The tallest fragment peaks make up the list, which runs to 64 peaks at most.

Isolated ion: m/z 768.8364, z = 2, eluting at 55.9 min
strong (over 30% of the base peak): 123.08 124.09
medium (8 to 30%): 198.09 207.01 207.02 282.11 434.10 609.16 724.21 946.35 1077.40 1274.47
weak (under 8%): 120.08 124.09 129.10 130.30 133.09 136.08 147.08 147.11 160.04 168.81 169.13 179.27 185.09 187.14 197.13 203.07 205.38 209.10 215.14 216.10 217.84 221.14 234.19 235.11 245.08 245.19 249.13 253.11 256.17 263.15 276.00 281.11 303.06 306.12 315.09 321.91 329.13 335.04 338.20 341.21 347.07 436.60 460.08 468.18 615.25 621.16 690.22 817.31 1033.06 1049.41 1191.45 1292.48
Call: HADGSFSDEMNTIL
Certainty: 99%
Mods: none; Formula: C64H97N17O25S; Calculated mass: 1535.6562 Da; Error: +1.3 ppm; Bond coverage: 8 of 13; From protein: Pro-glucagon (GCG, P01275); Protein positions: 146-159; Species: Homo sapiens; Precursor neutral mass: 1535.658 Da; Specificity: one end was not made by the enzyme; Order not fixed by the main ion series: H1-A2, D3-S5, S7-D8
Marked peaks:
* 120.08 = immonium F
* 209.10 = b2
* 245.19 = y2
* 306.12 = b3-H2O
* 468.18 = b5
* 615.25 = b6
* 817.31 = b8
* 946.35 = b9
* 1077.40 = b10
* 1191.45 = b11
* 1274.47 = b12-H2O
* 1292.48 = b12

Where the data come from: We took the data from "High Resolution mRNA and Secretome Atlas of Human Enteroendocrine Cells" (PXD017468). The biological source of the sample is Homo sapiens. Sample conditions: material: organoid conditioned medium; treatment: forskolin; dose: 10 µM; time: 24 h secretion after 5 days differentiation; extract: 10 kDa filtrate, endogenous peptides. Digestion: trypsin. Fragmentation by HCD; spectra measured on Q Exactive HF.